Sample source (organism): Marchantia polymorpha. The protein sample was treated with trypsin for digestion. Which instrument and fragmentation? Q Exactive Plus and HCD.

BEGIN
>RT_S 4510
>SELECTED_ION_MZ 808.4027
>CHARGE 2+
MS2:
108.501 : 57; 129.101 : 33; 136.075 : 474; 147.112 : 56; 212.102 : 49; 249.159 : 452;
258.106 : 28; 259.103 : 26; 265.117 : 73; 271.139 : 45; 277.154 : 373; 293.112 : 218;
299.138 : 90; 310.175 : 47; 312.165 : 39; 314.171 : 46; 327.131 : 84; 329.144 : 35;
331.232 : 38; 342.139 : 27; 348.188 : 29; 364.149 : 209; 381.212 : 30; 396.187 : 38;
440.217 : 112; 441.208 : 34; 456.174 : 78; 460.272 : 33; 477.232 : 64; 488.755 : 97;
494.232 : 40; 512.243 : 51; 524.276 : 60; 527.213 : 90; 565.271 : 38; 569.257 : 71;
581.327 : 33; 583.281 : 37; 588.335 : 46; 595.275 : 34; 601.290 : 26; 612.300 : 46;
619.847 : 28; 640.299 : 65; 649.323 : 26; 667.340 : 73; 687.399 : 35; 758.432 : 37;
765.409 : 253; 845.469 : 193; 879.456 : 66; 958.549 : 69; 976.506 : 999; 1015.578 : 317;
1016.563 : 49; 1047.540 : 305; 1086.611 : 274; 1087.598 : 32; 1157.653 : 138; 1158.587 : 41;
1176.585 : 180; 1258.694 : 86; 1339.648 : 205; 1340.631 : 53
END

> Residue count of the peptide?
Number of residues: 14.

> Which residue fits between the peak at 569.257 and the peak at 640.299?
Gap of 71.042 observed, consistent with residue mass 71.037 for alanine (A).

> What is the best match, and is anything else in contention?
LYYEAPNPSSLAYK, very strong

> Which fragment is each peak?
| m/z | ion |
|---|---|
| 129.101 | y1-H2O |
| 136.075 | imm Y |
| 147.112 | y1 |
| 212.102 | internal PN |
| 249.159 | a2 |
| 265.117 | internal YE-CO |
| 277.154 | b2 |
| 293.112 | internal YE |
| 299.138 | internal YY-CO |
| 310.175 | y2 |
| 327.131 | internal YY |
| 348.188 | internal LAY |
| 364.149 | internal YEA |
| 381.212 | y3 |
| 396.187 | internal PNPS |
| 440.217 | b3 |
| 456.174 | internal YYE |
| 488.755 | y9²⁺ |
| 524.276 | y10²⁺ |
| 527.213 | internal YYEA |
| 569.257 | b4 |
| 581.327 | y5 |
| 612.300 | a5 |
| 640.299 | b5 |
| 765.409 | y7 |
| 879.456 | y8 |
| 976.506 | y9 |
| 1047.540 | y10 |
| 1176.585 | y11 |
| 1339.648 | y12 |
Likely also present: VGGGSTAAGLSAVQEAIK (2+), giving b4 271.139, y3 331.232, y4 460.272, y5 588.335, b8 601.290, y6 687.399, y8 845.469, y9 958.549, y10 1015.578, y11 1086.611, y12 1157.653, y13 1258.694